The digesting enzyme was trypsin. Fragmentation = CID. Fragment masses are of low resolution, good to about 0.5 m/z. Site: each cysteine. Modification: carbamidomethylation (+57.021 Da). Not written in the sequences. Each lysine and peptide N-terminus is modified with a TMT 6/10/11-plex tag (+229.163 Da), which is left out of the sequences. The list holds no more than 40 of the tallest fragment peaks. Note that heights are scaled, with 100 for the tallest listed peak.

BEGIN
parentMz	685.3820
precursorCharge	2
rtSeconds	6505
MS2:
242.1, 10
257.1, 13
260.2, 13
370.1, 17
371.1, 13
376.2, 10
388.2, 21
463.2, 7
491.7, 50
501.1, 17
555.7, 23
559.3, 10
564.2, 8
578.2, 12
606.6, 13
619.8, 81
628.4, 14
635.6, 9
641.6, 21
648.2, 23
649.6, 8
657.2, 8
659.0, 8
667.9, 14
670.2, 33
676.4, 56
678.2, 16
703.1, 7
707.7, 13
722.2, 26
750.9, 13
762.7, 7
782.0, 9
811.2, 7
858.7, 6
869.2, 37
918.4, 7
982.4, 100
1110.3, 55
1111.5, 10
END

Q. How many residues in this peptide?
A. Length: 9 residues.

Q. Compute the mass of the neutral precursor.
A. The m/z less the proton mass (1.00728), all multiplied by 2, is 1368.749 Da.

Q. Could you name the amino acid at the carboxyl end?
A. The residue is leucine or isoleucine (L/I).

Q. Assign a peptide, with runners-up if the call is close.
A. DITYFIQQL
Estimated probability: 99%
Other contenders: none

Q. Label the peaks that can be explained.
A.
242.1: y(2)-H2O
260.2: y(2)
370.1: y(3)-H2O
388.2: y(3)
501.1: y(4)
559.3: b(3)
648.2: y(5)
676.4: p-H2O²⁺
722.2: b(4)
811.2: y(6)
869.2: b(5)
982.4: b(6)
1110.3: b(7)
1111.5: b(7) 13C

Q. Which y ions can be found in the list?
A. y2, y3, y4, y5 and y6.